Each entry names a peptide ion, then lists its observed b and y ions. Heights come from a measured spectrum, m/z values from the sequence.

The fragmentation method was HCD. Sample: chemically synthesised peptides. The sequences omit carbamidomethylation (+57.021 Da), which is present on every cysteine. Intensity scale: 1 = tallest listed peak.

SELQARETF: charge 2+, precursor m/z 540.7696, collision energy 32
	217.082 1.00 = b2+
	751.373 0.95 = y6+
	864.457 0.90 = y7+
	623.315 0.86 = y5+
	166.086 0.27 = y1+
	552.278 0.19 = y4+
	330.166 0.12 = b3+
	915.453 0.09 = b8+
	814.405 0.09 = b7+
	432.732 0.08 = y7++
	267.134 0.08 = y2+
	685.363 0.06 = b6+
	458.225 0.05 = b4+
	458.230 0.05 = b8++
	312.161 0.03 = y5++
	993.500 0.02 = y8+
	376.190 0.02 = y6++
	529.262 0.01 = b5+
	407.706 0.01 = b7++
	396.177 0.01 = y3+
	343.185 0.01 = b6++

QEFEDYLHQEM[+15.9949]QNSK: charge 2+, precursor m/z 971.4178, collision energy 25
	842.867 1.00 = y13++
	1017.442 0.96 = y8+
	880.383 0.61 = y7+
	1293.589 0.41 = y10+
	1062.453 0.37 = b8+
	907.388 0.32 = y14++
	1130.526 0.29 = y9+
	752.324 0.28 = y6+
	623.282 0.26 = y5+
	769.333 0.25 = y12++
	258.108 0.24 = b2+
	348.188 0.22 = y3+
	1408.616 0.21 = y11+
	234.145 0.20 = y2+
	1190.511 0.11 = b9+
	649.246 0.11 = b5+
	898.365 0.10 = b14++
	704.812 0.10 = y11++
	647.298 0.09 = y10++
	476.246 0.09 = y4+
	1684.727 0.08 = y13+

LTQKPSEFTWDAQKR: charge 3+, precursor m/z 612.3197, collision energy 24
	682.833 1.00 = y11++
	803.416 0.41 = y6+
	746.881 0.40 = y12++
	617.337 0.39 = y5+
	810.910 0.30 = y13++
	215.139 0.24 = b2+
	402.212 0.21 = y6++
	502.310 0.19 = y4+
	861.434 0.17 = y14++
	452.735 0.14 = y7++
	526.270 0.13 = y8++
	904.464 0.11 = y7+
	1032.536 0.10 = b9+
	251.658 0.10 = y4++
	931.488 0.09 = b8+
	784.420 0.09 = b7+
	175.119 0.08 = y1+
	516.772 0.08 = b9++
	667.325 0.06 = b11++
	466.248 0.05 = b8++
	431.272 0.05 = y3+
	471.293 0.05 = b4+
	343.198 0.05 = b3+
	590.791 0.04 = y9++
	309.172 0.04 = y5++
	634.307 0.04 = y10++
	1364.659 0.04 = y11+
	303.214 0.03 = y2+
	1051.532 0.03 = y8+
	1333.642 0.02 = b11+
	609.811 0.02 = b10++
	216.140 0.02 = y3++

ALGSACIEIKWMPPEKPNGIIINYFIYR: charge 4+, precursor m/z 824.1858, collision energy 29
	967.530 1.00 = y16++
	1037.205 0.63 = y26+++
	185.128 0.48 = b2+
	875.441 0.19 = y6+
	988.525 0.19 = y7+
	242.150 0.14 = b3+
	598.335 0.14 = y4+
	761.398 0.14 = y5+
	1101.609 0.13 = y8+
	175.119 0.13 = y1+
	919.004 0.12 = y15++
	645.356 0.11 = y16+++
	1482.810 0.11 = y12+
	1126.090 0.10 = y18++
	915.460 0.10 = b9+
	1033.051 0.09 = y17++
	741.909 0.08 = y12++
	1043.555 0.08 = b10+
	912.164 0.07 = y22+++
	965.508 0.06 = y23+++
	451.266 0.06 = y3+
	329.182 0.05 = b4+
	673.334 0.05 = b7+
	338.182 0.04 = y2+